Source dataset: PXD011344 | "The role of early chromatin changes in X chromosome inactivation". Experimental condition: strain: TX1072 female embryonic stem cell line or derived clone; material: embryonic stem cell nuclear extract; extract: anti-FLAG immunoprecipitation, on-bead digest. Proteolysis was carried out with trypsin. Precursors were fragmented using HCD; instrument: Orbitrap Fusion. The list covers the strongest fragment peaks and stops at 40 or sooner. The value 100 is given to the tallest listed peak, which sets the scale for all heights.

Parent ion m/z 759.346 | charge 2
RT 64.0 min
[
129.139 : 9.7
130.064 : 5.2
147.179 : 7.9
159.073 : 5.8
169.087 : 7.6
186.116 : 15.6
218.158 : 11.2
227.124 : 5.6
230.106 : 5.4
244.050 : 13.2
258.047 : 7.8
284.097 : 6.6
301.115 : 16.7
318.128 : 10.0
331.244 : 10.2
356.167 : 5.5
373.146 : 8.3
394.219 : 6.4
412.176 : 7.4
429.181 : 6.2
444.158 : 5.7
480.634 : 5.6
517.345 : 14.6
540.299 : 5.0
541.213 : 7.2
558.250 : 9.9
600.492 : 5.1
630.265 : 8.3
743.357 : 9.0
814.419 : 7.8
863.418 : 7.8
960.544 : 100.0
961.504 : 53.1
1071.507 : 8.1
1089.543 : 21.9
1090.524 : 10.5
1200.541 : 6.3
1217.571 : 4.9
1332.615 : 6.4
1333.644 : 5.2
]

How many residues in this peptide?
It contains 13 residues.

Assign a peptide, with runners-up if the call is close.
ANDQEPCGWWLAK
Conf.: near certain, 99%

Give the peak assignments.
| m/z | ion |
|---|---|
| 218.158 | y2 +AK |
| 331.244 | y3 +L |
| 863.418 | y7 |
| 1089.543 | y9 +EP |
| 1217.571 | y10 +Q |
| 1332.615 | y11 +D |
| 301.115 | b3 +AND |
| 429.181 | b4 +Q |
| 1071.507 | y9-H2O |
| 1200.541 | y10-NH3 |
| 284.097 | b3-NH3 |
| 541.213 | b5-NH3 |
| 373.146 | int DQE |
| 630.265 | int PCGWW |

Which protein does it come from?
RNA-binding protein FXR1 (Fxr1, Q61584), residues 71 to 83.